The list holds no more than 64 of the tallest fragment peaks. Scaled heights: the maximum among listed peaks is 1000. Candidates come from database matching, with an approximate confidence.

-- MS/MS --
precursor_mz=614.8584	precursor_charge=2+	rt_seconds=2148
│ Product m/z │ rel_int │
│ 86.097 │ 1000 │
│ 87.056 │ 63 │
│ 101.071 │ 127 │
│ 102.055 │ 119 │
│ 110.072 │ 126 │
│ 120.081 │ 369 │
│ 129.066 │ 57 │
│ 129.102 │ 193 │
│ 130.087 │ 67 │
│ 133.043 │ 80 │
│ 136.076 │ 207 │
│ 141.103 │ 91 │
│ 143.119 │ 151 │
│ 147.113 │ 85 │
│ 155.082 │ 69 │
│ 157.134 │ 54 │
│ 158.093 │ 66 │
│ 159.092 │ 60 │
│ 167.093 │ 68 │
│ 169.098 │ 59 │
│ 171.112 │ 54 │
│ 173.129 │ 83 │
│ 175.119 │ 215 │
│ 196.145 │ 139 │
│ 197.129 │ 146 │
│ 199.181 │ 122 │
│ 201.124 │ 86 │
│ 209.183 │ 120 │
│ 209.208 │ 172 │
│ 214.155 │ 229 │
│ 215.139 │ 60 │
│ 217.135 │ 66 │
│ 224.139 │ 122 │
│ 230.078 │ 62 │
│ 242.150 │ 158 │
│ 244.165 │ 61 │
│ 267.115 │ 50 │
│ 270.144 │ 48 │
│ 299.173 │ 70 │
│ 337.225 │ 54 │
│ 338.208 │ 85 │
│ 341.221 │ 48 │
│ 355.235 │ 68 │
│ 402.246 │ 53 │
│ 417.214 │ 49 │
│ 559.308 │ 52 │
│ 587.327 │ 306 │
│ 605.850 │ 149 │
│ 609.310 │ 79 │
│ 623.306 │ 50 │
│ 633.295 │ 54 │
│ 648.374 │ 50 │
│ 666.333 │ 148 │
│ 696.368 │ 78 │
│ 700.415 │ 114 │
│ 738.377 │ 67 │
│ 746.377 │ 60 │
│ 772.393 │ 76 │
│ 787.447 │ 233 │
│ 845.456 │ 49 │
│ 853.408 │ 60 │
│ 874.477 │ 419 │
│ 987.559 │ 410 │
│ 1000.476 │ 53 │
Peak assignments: 175.119 is y1 +R, 402.246 is y3 +NL, 587.327 is y5 +GQ, 700.415 is y6 +L, 787.447 is y7 +S, 874.477 is y8 +S, 987.559 is y9 +L, 242.150 is b2 +QL, 355.235 is b3 +L, 158.093 is y1-NH3, 224.139 is b2-H2O, 337.225 is b3-H2O, 338.208 is b3-NH3, 101.071 is a1, 214.155 is a2, 605.850 is parent-H2O²⁺, 143.119 is internal LG-CO, 171.112 is internal LG, 173.129 is internal LS-CO, 201.124 is internal LS, 299.173 is internal LGQ, 86.097 is immonium L/I, 87.056 is immonium N
Candidates:
- QLLSSLGQNLR (99%)
Chemical formula: C52H93N17O17; Bonds covered: 7 of 10; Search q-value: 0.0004; Source protein: Exportin-1/Importin-beta-like domain-containing protein (TGGT1_202950, S7UVN1); Taxon: Toxoplasma gondii; Observed mass: 1227.702 Da; Stretches of unproven order: Q1-L2, G7-Q8, N9-L10

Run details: Derived from Toxoplasma gondii GT1. The sample: material: tachyzoites. The protease used was trypsin. The instrument in this experiment was Q Exactive.